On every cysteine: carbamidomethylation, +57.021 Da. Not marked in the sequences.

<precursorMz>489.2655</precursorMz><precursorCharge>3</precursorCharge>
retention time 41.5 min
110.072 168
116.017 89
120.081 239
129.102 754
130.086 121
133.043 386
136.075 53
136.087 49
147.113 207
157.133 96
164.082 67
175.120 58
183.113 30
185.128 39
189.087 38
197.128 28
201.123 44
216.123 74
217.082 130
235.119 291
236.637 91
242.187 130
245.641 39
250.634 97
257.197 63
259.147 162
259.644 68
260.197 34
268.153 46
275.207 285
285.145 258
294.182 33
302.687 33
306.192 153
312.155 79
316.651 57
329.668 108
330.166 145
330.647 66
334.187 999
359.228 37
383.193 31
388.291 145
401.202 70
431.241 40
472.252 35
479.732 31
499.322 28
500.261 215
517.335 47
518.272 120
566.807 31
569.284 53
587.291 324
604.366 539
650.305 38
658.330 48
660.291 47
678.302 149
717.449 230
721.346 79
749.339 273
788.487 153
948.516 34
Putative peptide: (+26)-HAVPSCAISEIKK
Estimated probability: 90%
Modifications: an acetaldehyde adduct on the N-terminus
Theoretical neutral mass: 1464.7759 Da
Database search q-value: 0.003
Source protein: Transcobalamin 1 (TCN1, A0A0B4UD87)
Neutral mass: 1464.775 Da
Stretches of unproven order: none
Fragment annotation:
- 110.07: Imm-H
- 129.10: y1-H2O
- 130.09: y1-NH3
- 133.04: Imm-C(cam)
- 136.09: a1
- 147.11: y1
- 157.13: internal-AI-CO
- 164.08: b1
- 183.11: internal-IS-H2O
- 185.13: internal-AI
- 189.09: internal-SE-CO
- 197.13: internal-VP
- 201.12: internal-IS
- 216.12: b4 2+
- 217.08: internal-SE
- 235.12: b2
- 242.19: internal-IK
- 250.63: b5-H2O 2+
- 257.20: y2-H2O
- 275.21: y2
- 302.69: y5 2+
- 306.19: a3
- 312.16: internal-ISE-H2O
- 330.17: internal-ISE
- 330.65: b6-H2O 2+
- 334.19: b3
- 359.23: y6 2+
- 388.29: y3
- 401.20: internal-AISE
- 431.24: b4
- 499.32: y4-H2O
- 500.26: b5-H2O
- 517.34: y4
- 518.27: b5
- 566.81: y10 2+
- 587.29: b11-H2O 2+
- 604.37: y5
- 650.31: a6
- 660.29: b6-H2O
- 678.30: b6
- 717.45: y6
- 721.35: a7
- 749.34: b7
- 788.49: y7
- 948.52: y8

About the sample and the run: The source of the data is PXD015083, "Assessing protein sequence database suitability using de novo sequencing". The sample: organism: Leucoraja erinacea (little skate); material: ampullae of Lorenzini hydrogel; extract: tryptic digest, MCX solid phase extraction. Enzymatic digestion was performed using trypsin. Ion dissociation was performed by HCD.